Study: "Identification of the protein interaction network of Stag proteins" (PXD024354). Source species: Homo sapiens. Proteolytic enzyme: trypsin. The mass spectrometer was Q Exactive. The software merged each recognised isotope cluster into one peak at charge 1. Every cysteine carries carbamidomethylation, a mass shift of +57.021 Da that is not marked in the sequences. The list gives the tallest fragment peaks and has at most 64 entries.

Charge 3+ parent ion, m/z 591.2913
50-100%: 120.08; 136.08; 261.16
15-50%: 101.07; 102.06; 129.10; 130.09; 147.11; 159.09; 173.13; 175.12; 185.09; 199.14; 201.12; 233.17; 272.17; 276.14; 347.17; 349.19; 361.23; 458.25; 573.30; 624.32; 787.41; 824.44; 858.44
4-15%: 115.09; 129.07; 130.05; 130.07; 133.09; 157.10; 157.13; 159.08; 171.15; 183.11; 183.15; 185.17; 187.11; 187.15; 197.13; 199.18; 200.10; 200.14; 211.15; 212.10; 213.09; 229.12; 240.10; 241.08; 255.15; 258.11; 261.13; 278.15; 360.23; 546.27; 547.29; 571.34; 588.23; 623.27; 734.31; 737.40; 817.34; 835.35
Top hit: DPYTEQTISLFQAMK, near certain, 99%
Mods: none; Molecular formula: C79H122N18O26S; Monoisotopic mass: 1770.8498 Da; Matched intensity: 45%; Bonds covered: 9 of 14; Protein's organism: Homo sapiens
Fragment annotation: 120.08 imm. F; 136.08 imm. Y; 824.44 y7; 129.10 y1-H2O; 147.11 y1; 624.32 y5; 130.09 y1-NH3; 101.07 imm. Q; 102.06 imm. E; 185.09 a2; 349.19 y3; 347.17 int. FQA; 817.34 b7-H2O; 835.35 b7; 213.09 b2; 737.40 y6; 734.31 b6; 278.15 y2; 261.13 y2-NH3; 588.23 b5-H2O